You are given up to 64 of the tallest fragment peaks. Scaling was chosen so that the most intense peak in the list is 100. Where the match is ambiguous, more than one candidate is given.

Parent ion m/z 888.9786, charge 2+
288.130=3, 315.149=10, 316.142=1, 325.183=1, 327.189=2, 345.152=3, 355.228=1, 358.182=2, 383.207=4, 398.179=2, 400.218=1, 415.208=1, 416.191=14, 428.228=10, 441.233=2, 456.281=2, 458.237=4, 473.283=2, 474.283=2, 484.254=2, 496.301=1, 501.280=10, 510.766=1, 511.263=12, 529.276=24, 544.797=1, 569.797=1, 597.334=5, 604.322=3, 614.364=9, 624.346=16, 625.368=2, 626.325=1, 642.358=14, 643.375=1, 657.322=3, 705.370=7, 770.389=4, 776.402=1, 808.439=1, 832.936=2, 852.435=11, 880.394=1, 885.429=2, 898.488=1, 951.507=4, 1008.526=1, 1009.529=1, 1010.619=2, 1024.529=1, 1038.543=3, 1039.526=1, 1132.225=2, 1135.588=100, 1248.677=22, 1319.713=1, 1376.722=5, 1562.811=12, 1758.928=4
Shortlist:
* ITWGALPSVFTMIGQR [firm, 99%]
Mods: none
Formula: C82H129N21O21S
Calculated mass: 1775.9393 Da
Bond coverage: 11 of 15
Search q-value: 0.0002
Measured neutral mass: 1775.943 Da
Annotation:
288.130=3 ?, 315.149=10 ?, 316.142=1 ?, 325.183=1 ?, 327.189=2 ?, 345.152=3 TWG internal, 355.228=1 ?, 358.182=2 ?, 383.207=4 b3-H2O+, 398.179=2 ?, 400.218=1 ?, 415.208=1 ?, 416.191=14 TWGA internal, 428.228=10 WGAL internal, 441.233=2 ?, 456.281=2 ?, 458.237=4 b4+, 473.283=2 y4+, 474.283=2 ?, 484.254=2 ?, 496.301=1 ?, 501.280=10 a5+, 510.766=1 y9-H2O++, 511.263=12 b5-H2O+, 529.276=24 b5+, 544.797=1 ?, 569.797=1 ?, 597.334=5 ?, 604.322=3 y5+, 614.364=9 a6+, 624.346=16 b6-H2O+, 625.368=2 ?, 626.325=1 ?, 642.358=14 b6+, 643.375=1 ?, 657.322=3 ?, 705.370=7 y6+, 770.389=4 ?, 776.402=1 ?, 808.439=1 b8-H2O+, 832.936=2 ?, 852.435=11 y7+, 880.394=1 ?, 885.429=2 ?, 898.488=1 ?, 951.507=4 y8+, 1008.526=1 ?, 1009.529=1 ?, 1010.619=2 ?, 1024.529=1 ?, 1038.543=3 y9+, 1039.526=1 ?, 1132.225=2 ?, 1135.588=100 y10+, 1248.677=22 y11+, 1319.713=1 y12+, 1376.722=5 y13+, 1562.811=12 y14+, 1758.928=4 ?

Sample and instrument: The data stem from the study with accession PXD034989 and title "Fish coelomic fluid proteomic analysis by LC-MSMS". Enzyme used for proteolysis: trypsin. Measurements were performed with timsTOF Pro as the instrument.